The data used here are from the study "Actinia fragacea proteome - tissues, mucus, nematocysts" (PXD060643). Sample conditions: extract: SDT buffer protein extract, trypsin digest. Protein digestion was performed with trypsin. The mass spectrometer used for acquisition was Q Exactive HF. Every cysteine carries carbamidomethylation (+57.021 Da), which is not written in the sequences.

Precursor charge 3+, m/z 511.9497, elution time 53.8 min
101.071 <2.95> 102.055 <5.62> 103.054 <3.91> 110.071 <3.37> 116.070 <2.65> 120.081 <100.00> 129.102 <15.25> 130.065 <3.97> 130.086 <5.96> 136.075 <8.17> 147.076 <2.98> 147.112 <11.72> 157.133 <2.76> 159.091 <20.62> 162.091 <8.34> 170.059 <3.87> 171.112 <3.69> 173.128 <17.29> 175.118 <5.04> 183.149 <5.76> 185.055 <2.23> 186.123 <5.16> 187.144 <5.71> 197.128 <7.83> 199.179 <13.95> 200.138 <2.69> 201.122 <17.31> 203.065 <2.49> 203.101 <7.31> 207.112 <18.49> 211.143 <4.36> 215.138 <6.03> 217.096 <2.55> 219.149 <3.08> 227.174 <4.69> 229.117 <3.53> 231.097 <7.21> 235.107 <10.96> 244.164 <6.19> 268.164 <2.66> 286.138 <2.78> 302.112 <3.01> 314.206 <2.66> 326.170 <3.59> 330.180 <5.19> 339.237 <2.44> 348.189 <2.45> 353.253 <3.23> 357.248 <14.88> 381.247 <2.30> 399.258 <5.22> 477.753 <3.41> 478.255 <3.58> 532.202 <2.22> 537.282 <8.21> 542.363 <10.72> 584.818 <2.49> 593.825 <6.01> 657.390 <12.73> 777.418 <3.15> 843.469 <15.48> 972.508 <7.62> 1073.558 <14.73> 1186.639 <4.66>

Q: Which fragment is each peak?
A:
* 147.112 = y1
* 357.248 = y3
* 542.363 = y5
* 657.390 = y6
* 843.469 = y7
* 972.508 = y8
* 1073.558 = y9
* 537.282 = y9^2
* 1186.639 = y10
* 593.825 = y10^2
* 235.107 = b2
* 348.189 = b3
* 129.102 = y1-H2O
* 130.086 = y1-NH3
* 339.237 = y3-H2O
* 477.753 = y8-H2O^2
* 584.818 = y10-H2O^2
* 217.096 = b2-H2O
* 330.180 = b3-H2O
* 207.112 = a2
* 173.128 = internal SI-CO
* 183.149 = internal PI-CO
* 186.123 = internal GK
* 187.144 = internal LT-CO
* 197.128 = internal LT-H2O
* 199.179 = internal IL-CO
* 201.122 = internal SI
* 203.101 = internal TE-CO
* 211.143 = internal PI
* 215.138 = internal LT
* 227.174 = internal IL
* 231.097 = internal TE
* 302.112 = internal WD
* 314.206 = internal SIL
* 532.202 = internal TEWD
* 102.055 = immonium E
* 120.081 = immonium F
* 159.091 = immonium W
* 478.255 = y8-H2O^2 iso1

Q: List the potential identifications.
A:
  FSILTEWDGKPIK - very strong, 99%